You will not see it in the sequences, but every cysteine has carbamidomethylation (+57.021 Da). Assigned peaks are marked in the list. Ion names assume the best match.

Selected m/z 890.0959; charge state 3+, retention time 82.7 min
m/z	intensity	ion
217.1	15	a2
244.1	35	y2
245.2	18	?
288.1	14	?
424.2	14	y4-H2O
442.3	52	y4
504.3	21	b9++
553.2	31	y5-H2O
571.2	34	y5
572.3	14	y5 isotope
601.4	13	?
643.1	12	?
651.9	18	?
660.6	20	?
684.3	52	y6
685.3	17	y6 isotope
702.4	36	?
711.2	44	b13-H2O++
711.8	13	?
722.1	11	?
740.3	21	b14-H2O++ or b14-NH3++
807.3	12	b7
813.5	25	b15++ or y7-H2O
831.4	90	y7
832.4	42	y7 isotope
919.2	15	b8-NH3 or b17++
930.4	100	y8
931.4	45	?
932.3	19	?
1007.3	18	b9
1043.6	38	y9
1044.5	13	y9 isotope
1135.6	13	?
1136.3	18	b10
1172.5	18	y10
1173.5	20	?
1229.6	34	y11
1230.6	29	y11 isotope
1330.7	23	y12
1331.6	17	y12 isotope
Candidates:
1. MLEM[Oxidation]ANTEAETTTGEIVFIEPTPK	high, 95%
Modifications: oxidation on M4
Share of listed intensity explained: 77%
Backbone bonds with an ion: 13 of 23
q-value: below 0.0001
Protein: Uncharacterized protein (HMPREF0389_00486, D6GSC9)

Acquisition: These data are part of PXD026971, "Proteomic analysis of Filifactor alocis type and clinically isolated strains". The sample derives from Filifactor alocis. Recorded for this sample: material: cells; medium: fastidious anaerobe agar; time: 3 days; extract: tryptic digest (PreOmics iST). Enzymatic digestion was performed using trypsin. MS instrument: Orbitrap Fusion | fragmentation: HCD. MS2 resolution: low (0.5 m/z tolerance).